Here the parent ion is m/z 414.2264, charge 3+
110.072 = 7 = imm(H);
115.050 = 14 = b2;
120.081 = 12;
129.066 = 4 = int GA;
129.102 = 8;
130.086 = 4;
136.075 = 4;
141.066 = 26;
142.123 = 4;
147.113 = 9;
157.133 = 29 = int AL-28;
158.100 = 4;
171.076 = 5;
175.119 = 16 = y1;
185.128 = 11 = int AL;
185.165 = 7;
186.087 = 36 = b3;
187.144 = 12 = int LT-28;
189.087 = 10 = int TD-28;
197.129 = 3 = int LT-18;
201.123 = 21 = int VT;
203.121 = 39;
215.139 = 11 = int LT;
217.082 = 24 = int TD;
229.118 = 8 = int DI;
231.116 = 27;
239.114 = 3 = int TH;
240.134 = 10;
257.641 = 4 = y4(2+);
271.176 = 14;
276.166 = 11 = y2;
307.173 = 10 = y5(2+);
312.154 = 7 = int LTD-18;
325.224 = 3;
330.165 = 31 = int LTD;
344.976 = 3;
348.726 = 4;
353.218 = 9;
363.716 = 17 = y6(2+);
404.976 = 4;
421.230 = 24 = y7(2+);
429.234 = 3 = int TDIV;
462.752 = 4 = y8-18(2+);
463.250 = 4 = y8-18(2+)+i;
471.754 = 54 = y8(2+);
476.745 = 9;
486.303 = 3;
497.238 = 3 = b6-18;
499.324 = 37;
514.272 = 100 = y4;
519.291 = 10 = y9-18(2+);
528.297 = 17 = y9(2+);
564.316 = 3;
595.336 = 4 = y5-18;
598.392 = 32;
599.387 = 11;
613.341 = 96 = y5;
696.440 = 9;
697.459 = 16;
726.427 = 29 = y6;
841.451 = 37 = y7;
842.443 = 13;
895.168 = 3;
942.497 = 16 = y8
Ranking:
* GGALTDIVTHTR (99%)
Mods: none
Precursor mass error: +0.2 ppm
Intensity explained: 68%
Bond coverage: 9 of 11
Measured neutral mass: 1239.657 Da
Order taken from the database: T9-H10

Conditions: Species: Homo sapiens. Fragmentation type: HCD.